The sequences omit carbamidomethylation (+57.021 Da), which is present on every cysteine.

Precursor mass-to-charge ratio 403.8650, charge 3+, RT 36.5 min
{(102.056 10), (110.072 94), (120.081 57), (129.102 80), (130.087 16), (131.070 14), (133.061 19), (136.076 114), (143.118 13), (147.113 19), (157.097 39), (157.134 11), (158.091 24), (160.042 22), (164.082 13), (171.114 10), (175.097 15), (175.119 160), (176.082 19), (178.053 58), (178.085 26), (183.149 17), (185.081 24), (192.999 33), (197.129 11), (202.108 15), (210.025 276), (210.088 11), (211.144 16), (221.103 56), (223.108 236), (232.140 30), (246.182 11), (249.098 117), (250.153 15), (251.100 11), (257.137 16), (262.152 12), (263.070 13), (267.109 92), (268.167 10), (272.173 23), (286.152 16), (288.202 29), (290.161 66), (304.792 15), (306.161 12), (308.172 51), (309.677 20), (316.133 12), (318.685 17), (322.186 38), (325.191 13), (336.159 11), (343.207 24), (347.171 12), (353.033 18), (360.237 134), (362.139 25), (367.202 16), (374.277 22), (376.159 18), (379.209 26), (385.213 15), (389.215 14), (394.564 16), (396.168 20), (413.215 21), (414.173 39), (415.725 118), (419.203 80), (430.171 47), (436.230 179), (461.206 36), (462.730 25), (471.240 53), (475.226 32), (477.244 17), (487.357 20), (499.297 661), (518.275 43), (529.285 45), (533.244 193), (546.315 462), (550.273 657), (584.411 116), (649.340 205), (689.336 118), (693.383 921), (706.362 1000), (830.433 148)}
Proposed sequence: SYEHFWGKR
Conf.: 99%
Modified residues: none
Molecular formula: C57H76N16O14
Share of listed intensity explained: 33%
Backbone bonds with an ion: 6 of 8
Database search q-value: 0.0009
Taxon: Chlamydomonas reinhardtii
Neutral mass: 1208.573 Da
Peak annotations: 102.056 imm. E, 110.072 imm. H, 120.081 imm. F, 136.076 imm. Y, 158.091 y1-NH3, 175.119 y1, 223.108 a2, 251.100 b2, 343.207 y3-NH3, 360.237 y3, 362.139 b3-H2O, 415.725 y6^2+, 430.171 internal-YEH, 471.240 y7-H2O^2+, 529.285 y4-NH3, 546.315 y4, 693.383 y5
Another precursor seems to contribute: IGQNVNPIKVK (3+), giving 147.113 y1, 171.114 b2, 246.182 y2, 374.277 y3, 413.215 b4, 487.357 y4, 584.411 y5

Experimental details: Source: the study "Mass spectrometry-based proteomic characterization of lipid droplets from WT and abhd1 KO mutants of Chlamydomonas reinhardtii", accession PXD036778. Sample from Chlamydomonas reinhardtii. The sample: material: isolated lipid droplets; treatment: nitrogen starvation; genotype: abhd1-2 knockout. Protease used: trypsin. Note that the instrument was Q Exactive HF.